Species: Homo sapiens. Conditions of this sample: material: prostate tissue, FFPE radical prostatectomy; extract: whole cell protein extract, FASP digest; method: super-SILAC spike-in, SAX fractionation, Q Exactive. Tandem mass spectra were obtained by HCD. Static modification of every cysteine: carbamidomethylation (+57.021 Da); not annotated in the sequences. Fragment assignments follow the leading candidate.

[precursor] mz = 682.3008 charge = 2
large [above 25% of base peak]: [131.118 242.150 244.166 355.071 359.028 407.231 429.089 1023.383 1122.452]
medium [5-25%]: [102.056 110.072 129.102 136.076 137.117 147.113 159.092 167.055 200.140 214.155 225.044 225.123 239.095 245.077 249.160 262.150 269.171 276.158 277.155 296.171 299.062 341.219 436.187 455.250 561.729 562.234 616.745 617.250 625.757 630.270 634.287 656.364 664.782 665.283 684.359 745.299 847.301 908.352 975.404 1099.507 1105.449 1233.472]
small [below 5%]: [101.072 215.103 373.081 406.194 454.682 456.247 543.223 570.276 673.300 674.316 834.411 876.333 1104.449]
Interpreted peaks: 101.07: immonium Q; 102.06: immonium E; 110.07: immonium H; 136.08: immonium Y; 214.16: a2; 215.10: internal VD; 225.12: b2-NH3; 242.15: b2; 276.16: y2; 341.22: b3; 436.19: y3; 454.68: y7++; 456.25: b4; 561.73: y9++; 562.23: y9++ 13C; 617.25: y10-NH3++; 625.76: y10++; 630.27: y5; 673.30: precursor-H2O++; 745.30: y6; 908.35: y7; 1023.38: y8; 1104.45: y9-H2O; 1122.45: y9
Top candidate: IQVDYDGHCKE
Certainty: 0.99
Modifications: only the fixed ones; Monoisotopic mass: 1362.5874 Da; Precursor mass error: -0.3 ppm; Matched intensity: 47%; Cleavages seen: 8 of 10; Taxon: Homo sapiens; Measured neutral mass: 1362.587 Da